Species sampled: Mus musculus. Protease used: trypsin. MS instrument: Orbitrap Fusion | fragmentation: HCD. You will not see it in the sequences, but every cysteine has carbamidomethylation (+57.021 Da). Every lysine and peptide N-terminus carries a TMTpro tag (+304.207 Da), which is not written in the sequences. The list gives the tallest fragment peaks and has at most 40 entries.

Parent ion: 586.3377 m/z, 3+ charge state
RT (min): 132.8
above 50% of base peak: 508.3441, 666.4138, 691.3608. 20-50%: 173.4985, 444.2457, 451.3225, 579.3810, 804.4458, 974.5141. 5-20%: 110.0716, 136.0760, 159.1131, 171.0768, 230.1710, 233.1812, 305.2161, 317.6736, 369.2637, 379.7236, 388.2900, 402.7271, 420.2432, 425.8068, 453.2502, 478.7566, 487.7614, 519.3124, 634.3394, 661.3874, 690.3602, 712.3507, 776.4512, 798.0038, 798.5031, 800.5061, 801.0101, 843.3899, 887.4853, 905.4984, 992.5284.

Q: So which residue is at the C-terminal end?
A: Lysine, symbol K.

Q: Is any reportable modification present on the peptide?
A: Negative.

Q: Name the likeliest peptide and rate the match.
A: {"DVDGLTSVSAGK": "99%"}

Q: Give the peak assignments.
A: 451.3225 (y1), 508.3441 (y2), 579.3810 (y3), 666.4138 (y4), 420.2432 (b1), 519.3124 (b2), 634.3394 (b3), 691.3608 (b4), 804.4458 (b5), 905.4984 (b6), 992.5284 (b7), 887.4853 (b6-H2O), 974.5141 (b7-H2O), 776.4512 (a5), 305.2161 (whole tag)

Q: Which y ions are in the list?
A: y1, y2, y3 and y4.

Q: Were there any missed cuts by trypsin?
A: Missed cleavages: none.

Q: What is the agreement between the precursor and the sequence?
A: The mass error is +2.8 ppm, as the calculated m/z is 586.3361.

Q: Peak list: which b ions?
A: b1, b2, b3, b4, b5, b6 and b7.